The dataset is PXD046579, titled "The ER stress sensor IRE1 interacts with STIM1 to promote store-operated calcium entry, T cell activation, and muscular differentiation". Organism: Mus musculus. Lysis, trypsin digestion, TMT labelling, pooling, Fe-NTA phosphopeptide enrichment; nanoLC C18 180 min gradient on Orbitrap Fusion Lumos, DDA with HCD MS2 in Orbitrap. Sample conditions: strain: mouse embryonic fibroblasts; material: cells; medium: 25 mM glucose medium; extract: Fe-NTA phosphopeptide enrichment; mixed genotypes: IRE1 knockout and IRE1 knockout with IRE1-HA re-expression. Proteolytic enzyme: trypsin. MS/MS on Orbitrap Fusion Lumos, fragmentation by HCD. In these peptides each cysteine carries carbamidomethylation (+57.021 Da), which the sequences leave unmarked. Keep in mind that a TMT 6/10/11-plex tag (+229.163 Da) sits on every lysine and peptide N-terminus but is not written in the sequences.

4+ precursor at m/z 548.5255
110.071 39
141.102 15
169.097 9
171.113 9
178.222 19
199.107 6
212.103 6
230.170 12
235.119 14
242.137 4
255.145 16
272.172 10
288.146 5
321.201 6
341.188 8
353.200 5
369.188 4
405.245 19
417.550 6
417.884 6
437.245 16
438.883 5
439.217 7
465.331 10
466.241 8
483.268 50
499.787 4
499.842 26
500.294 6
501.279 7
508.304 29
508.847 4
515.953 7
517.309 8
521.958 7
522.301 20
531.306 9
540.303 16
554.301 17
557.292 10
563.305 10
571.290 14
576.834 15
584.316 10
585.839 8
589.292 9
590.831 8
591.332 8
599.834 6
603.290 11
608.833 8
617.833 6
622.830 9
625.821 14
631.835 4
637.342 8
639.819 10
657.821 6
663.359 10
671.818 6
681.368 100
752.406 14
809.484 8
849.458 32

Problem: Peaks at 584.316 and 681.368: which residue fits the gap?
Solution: The peaks are 97.052 apart, matching proline (P) with residue mass 97.053.

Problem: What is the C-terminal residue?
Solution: R (arginine).

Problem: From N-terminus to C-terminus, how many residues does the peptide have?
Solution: A total of 17 residues.

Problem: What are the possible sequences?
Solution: TAM[+15.9949]RVS[+79.9663]PHHPAPTPNPR [high]

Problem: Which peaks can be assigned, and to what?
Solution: 681.37: y6 | 483.27: y4 | 110.07: immonium H | 849.46: y8 | 554.30: b8-H3PO4^2+ | 255.15: y2-NH3 | 437.25: b6-H3PO4^2+ | 141.10: int(PA-CO) | 752.41: y7 | 235.12: int(PH) | 230.17: cleaved tag | 603.29: b8^2+ | 663.36: y6-H2O | 584.32: y5 | 272.17: y2 | 171.11: int(PT-CO) | 169.10: int(PA) | 622.83: b9-H3PO4^2+ | 341.19: y6^2+ | 466.24: y4-NH3 | 199.11: int(PT) | 212.10: int(PN) | 671.82: b9^2+ | 353.20: b4^2+ | 369.19: y3-NH3 | 242.14: y4^2+

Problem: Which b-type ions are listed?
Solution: b4, b8 and b9.

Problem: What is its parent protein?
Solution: Runt-related transcription factor 1 (Runx1, Q03347), residues 207 to 223.

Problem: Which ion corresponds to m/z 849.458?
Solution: The peak at m/z 849.458 is y8: the last 8 residues (PAPTPNPR), charge 1+.

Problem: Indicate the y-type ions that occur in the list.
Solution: y2, y4, y5, y6, y7 and y8.